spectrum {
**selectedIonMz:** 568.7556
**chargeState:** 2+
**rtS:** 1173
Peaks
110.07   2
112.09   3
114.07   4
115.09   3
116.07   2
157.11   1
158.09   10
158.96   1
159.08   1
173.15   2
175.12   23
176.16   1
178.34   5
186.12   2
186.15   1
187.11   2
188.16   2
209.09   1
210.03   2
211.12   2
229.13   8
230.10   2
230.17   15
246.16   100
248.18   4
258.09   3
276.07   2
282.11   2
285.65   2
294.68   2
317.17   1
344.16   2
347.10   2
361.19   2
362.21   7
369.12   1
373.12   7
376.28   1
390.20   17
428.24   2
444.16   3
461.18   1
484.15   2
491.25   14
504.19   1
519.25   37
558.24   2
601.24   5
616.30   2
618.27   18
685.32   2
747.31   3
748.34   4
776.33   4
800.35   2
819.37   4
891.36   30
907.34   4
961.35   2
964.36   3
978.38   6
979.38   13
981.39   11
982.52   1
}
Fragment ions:
246.16 → y2
519.25 → b2
891.36 → b5
175.12 → y1
618.27 → y5
390.20 → b1
230.17 → tag ion
491.25 → a2
158.09 → y1-NH3
229.13 → y2-NH3
362.21 → a1
373.12 → internal PC[Carbamidomethyl]D
601.24 → y5-NH3
748.34 → a4
776.33 → b4
258.09 → internal PC[Carbamidomethyl]
112.09 → immonium R-NH3
747.31 → y6
444.16 → internal PC[Carbamidomethyl]DA
616.30 → b3
361.19 → y3
230.10 → internal PC[Carbamidomethyl]-CO
347.10 → internal C[Carbamidomethyl]DA
276.07 → internal C[Carbamidomethyl]D
344.16 → y3-NH3
504.19 → y4-NH3
157.11 → y1-H2O
Shortlist:
- [TMT6plex]-C[Carbamidomethyl]EPC[Carbamidomethyl]DAR - 0.99
Theoretical neutral mass: 1135.4953 Da
Precursor error: +1.2 ppm
Backbone bonds with an ion: 6 of 6
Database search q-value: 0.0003
Precursor neutral mass: 1135.497 Da

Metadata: The study covers Homo sapiens and Rattus norvegicus. Tissue lysed in 8 M urea Tris buffer with protease and phosphatase inhibitors, trypsin digested overnight, TMT labelled and pooled; analysed on Orbitrap Fusion Lumos. enzyme=trypsin. The peptide ions were fragmented by HCD; the mass spectrometer was Orbitrap Fusion Lumos.